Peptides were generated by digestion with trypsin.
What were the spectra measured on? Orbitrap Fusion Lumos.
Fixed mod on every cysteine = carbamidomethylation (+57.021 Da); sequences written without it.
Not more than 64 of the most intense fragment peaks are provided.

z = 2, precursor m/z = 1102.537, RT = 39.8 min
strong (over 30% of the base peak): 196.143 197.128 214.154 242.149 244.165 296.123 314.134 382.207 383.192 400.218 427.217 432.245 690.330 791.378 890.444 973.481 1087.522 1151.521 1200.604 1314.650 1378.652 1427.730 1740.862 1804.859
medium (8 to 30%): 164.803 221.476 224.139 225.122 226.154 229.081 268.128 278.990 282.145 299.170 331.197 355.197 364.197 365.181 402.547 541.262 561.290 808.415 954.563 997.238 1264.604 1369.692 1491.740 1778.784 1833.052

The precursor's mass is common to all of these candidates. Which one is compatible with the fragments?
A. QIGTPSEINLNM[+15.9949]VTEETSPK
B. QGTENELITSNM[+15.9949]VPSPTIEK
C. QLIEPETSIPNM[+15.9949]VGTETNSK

(A)
b and y ion matches: 15 for A, 0 for B and 2 for C.

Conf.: 99%
Fragment ions: a2 (214.154) | b2-H2O (224.139) | b2-NH3 (225.122) | y2-H2O (226.154) | b2 (242.149) | y2 (244.165) | b3-NH3 (282.145) | internal PSE-H2O (296.123) | b3 (299.170) | internal PSE (314.134) | y3 (331.197) | b4-H2O (382.207) | b4-NH3 (383.192) | b4 (400.218) | internal PSEI (427.217) | y4 (432.245) | internal PSEIN (541.262) | y5 (561.290) | y6 (690.330) | y7 (791.378) | b8-H2O (808.415) | y8 (890.444) | y9-CH4SO (973.481) | y10-CH4SO (1087.522) | y10 (1151.521) | y11-CH4SO (1200.604) | y11 (1264.604) | y12-CH4SO (1314.650) | y12 (1378.652) | y13-CH4SO (1427.730) | y13 (1491.740) | y16-CH4SO (1740.862) | y16 (1804.859)